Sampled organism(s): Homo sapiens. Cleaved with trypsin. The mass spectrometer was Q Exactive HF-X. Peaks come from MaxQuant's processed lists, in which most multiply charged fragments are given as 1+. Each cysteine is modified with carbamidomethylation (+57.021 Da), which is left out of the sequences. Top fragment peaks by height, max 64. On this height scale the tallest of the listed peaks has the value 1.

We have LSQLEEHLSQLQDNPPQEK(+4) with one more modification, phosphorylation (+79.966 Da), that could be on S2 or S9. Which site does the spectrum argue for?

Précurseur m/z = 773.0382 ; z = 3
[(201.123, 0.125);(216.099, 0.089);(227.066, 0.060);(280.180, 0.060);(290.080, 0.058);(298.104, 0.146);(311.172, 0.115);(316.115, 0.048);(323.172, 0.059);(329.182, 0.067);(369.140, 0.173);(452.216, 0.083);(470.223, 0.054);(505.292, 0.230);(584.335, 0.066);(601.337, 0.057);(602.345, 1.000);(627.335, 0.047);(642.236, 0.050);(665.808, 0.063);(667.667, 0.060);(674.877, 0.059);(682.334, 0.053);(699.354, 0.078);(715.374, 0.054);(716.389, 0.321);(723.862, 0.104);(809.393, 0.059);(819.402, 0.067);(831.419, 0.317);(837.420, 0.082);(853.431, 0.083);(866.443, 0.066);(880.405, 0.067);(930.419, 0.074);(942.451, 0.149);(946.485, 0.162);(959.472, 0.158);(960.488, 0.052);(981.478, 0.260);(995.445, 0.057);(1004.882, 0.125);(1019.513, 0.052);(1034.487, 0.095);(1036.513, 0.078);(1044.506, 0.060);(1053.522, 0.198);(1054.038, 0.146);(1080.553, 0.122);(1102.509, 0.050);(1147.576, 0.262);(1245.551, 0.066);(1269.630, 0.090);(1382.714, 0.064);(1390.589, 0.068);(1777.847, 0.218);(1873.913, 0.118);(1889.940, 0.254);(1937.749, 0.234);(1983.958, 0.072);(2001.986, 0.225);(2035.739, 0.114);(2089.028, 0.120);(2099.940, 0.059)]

Position of the modification: S9. Written out: LSQLEEHLS(ph)QLQDNPPQEK(+4). Putting the modification on S9 matches b2 at 201.123 and b3 at 329.182; putting it on S2 does not.

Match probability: 99%
Peak labels:
b2	201.123
internal SQ	216.099
y2	280.180
b3-H2O	311.172
internal PPQ	323.172
b3	329.182
internal PPQE	452.216
y4	505.292
y5-H2O	584.335
y5	602.345
b6-H2O	682.334
y6	716.389
b7-H2O	819.402
y7	831.419
y8-NH3	942.451
y8	959.472
b9-H3PO4	1019.513
y18-H3PO4++	1053.522
y18++	1102.509
b10-H3PO4	1147.576
b10	1245.551
y11-H3PO4	1269.630
y12-H3PO4	1382.714